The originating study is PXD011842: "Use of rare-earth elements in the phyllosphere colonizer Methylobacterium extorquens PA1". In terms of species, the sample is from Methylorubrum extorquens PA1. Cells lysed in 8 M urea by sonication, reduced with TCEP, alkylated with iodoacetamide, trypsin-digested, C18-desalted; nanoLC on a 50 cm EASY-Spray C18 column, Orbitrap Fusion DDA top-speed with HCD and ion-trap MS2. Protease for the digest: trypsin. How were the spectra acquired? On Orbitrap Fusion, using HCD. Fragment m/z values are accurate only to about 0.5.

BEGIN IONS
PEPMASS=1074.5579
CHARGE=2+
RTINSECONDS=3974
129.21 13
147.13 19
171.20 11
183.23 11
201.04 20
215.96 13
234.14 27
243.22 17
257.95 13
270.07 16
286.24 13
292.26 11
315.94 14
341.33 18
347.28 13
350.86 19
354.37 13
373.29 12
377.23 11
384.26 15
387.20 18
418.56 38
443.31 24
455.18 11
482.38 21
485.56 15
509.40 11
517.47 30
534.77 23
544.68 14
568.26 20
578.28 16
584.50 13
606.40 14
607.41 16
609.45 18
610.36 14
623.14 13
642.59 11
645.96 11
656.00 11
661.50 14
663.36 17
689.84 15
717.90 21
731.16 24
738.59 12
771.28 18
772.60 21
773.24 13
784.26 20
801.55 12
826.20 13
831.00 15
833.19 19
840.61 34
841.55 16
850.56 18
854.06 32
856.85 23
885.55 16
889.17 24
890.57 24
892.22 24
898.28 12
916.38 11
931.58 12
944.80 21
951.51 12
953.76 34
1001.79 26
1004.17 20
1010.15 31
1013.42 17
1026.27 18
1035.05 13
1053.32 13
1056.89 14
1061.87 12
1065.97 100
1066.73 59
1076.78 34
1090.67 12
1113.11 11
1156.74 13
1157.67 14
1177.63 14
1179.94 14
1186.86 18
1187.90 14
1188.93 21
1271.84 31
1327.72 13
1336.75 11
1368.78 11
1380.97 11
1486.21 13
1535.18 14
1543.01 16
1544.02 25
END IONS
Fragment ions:
y1 147.13
y2 234.14
y3 347.28
y4 418.56
y5 517.47
y11 1186.86
y15 1543.01
y17^2 889.17
y18^2 953.76
y19^2 1010.15
b2 243.22
b4 443.31
b5 606.40
b6 663.36
y1-H2O 129.21
b3-H2O 354.37
prec-H2O^2 1065.97
y11 13C 1187.90
Call: ELEAYGEGLSDKPEIVALSK
Probability: 0.99
Modifications: none | Molecular formula: C95H154N22O34 | Calculated monoisotopic mass: 2147.0998 Da | Mass error: +0.7 ppm | Matched intensity: 25% | Cleavages seen: 12 of 19 | Protein match: GTPase Obg (obg, A9VYM4) | Location: 261-280